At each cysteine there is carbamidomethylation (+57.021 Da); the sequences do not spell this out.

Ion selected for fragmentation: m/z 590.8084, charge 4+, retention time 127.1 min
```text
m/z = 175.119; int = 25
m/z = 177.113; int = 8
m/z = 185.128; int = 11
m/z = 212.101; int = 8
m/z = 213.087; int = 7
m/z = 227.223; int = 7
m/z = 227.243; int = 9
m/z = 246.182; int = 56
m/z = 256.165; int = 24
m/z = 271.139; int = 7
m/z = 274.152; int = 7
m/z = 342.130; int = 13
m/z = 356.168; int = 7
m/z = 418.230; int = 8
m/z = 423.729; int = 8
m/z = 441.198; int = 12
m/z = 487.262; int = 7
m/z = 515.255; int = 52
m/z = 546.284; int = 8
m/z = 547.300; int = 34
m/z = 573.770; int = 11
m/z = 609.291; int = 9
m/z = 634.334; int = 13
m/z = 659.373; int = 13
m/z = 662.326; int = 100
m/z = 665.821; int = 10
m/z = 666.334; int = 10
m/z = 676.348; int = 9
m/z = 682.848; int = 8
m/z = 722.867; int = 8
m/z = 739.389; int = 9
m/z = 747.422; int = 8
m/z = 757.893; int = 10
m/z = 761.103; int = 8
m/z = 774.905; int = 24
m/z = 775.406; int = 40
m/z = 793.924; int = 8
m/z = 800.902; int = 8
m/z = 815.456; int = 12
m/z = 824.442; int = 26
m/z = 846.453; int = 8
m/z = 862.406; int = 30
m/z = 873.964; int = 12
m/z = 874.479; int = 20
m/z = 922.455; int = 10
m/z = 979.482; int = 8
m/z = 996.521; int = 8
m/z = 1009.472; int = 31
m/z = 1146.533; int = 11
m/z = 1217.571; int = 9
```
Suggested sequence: RADTAFLAALIAHFGEEPFQR
Match probability: 0.99
Not ruled out: none
Calculated mass: 2359.2073 Da
Precursor mass error: -1.2 ppm
Intensity explained: 57%
Bonds covered: 12 of 20
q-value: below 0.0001
Protein match: Uncharacterized protein (Pden_3686, A1B8A9)
Residues: 46-66
Organism: Paracoccus denitrificans
Observed mass: 2359.204 Da
Residues the ladder does not order: R1-A5, A9-L10, G15-E16, P18-Q20
Fragment annotation:
m/z 175.119: y1
m/z 185.128: internal LA
m/z 256.165: internal LAA
m/z 274.152: y4²⁺
m/z 423.729: b8²⁺
m/z 487.262: a5
m/z 515.255: b5
m/z 547.300: y4
m/z 573.770: y9²⁺
m/z 609.291: y10²⁺
m/z 634.334: a6
m/z 662.326: b6
m/z 665.821: y11²⁺
m/z 676.348: y5
m/z 757.893: y13²⁺
m/z 775.406: b7
m/z 846.453: b8
m/z 862.406: y7
m/z 1009.472: y8
m/z 1146.533: y9
m/z 1217.571: y10

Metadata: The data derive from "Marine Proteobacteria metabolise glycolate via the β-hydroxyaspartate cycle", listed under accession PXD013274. The biological material was derived from Paracoccus denitrificans PD1222. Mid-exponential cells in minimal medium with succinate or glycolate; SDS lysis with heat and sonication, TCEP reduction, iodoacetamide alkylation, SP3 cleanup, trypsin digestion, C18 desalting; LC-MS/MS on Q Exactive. Sample details: strain: PD1222; material: cells; time: mid-exponential phase; extract: SDS lysate, tryptic peptides (SP3). Digest: trypsin. Instrument of acquisition: Q Exactive.